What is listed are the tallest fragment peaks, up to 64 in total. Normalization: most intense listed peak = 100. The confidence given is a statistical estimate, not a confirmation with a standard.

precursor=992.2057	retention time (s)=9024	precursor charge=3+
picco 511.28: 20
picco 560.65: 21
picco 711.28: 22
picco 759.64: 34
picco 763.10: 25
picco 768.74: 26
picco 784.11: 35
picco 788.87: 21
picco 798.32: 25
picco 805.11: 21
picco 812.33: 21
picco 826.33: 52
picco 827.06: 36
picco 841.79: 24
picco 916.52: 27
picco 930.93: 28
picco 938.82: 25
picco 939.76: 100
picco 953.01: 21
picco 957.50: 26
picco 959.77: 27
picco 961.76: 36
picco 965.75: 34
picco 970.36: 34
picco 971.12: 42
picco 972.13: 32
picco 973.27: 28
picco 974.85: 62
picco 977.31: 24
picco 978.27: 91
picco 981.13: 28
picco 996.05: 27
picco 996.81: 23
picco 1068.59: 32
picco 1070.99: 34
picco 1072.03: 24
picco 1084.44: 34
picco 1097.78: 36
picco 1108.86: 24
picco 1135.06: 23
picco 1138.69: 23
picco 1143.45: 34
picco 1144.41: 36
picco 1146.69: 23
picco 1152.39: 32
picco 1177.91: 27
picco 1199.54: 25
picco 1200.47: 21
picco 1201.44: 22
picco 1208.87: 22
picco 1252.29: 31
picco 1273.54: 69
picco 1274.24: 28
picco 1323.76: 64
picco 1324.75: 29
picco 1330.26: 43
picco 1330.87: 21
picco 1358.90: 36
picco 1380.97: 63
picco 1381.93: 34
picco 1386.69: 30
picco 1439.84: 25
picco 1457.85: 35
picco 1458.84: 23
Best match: [+43.0058]-LFMPIRVAVTGQTHGPELPQSIELIGK (very weak)
Precursor neutral mass: 2973.595 Da
Assigned peaks:
939.76: b17²⁺
1273.54: b23²⁺
1323.76: y12
1380.97: y13
1097.78: y10
1457.85: b13
759.64: y7 or y14²⁺
1381.93: y13 13C
1152.39: b21²⁺
1386.69: b25²⁺
1324.75: y12 13C
996.05: b18²⁺
768.74: b21³⁺
798.32: b14²⁺
1108.86: b20²⁺
1458.84: b13 13C
1208.87: b22²⁺ or y11-H2O
953.01: y18²⁺

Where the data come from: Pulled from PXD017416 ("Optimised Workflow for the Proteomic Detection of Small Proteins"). organism=Bacillus subtilis subsp. subtilis str. 168. Sample details: strain: 168 trp+; material: cells; extract: Lys-C digest; method: LTQ Orbitrap Elite, CID. Fragmentation mode: CID. MS2 resolution: low (0.5 m/z tolerance).